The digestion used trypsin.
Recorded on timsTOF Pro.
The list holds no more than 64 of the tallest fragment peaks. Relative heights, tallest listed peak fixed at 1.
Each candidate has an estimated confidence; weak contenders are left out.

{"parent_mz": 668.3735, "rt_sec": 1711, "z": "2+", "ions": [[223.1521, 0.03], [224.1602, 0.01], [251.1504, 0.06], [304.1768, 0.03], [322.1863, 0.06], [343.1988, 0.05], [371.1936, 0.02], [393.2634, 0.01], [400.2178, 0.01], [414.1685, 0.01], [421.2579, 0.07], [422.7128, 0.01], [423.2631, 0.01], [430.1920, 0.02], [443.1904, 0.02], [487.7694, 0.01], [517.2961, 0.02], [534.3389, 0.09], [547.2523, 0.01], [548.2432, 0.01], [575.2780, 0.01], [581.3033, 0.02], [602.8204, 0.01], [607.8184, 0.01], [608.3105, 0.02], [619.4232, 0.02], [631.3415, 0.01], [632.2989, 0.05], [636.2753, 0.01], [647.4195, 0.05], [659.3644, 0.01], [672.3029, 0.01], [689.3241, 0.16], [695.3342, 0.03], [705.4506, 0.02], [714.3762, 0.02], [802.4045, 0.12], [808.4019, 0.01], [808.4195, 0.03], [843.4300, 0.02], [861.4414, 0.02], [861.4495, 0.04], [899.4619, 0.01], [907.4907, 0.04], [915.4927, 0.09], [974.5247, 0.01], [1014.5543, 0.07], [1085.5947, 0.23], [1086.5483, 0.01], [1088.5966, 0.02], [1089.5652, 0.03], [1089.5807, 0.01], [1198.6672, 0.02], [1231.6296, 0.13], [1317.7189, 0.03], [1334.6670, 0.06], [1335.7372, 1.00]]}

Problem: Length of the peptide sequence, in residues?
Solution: Its length is 13 residues.

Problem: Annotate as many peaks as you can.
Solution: 223.15 = a2, 251.15 = b2, 304.18 = b3-H2O, 322.19 = b3, 393.26 = a4, 421.26 = b4, 534.34 = b5, 575.28 = y5, 632.30 = y6, 647.42 = b6, 659.36 = precursor-H2O²⁺, 672.30 = y7-NH3, 689.32 = y7, 802.40 = y8, 915.49 = y9, 1014.55 = y10, 1085.59 = y11, 1198.67 = y12, 1335.74 = precursor

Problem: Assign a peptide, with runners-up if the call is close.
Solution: HIAVLLGGPSSER (prob. 99%)
Probable co-eluting peptide: NDTVVLSSGM[+15.9949]IGK, charge 2, m/z 668.84; its peaks: 430.19 = b4, 608.31 = y6, 695.33 = y7, 808.42 = y8, 907.49 = y9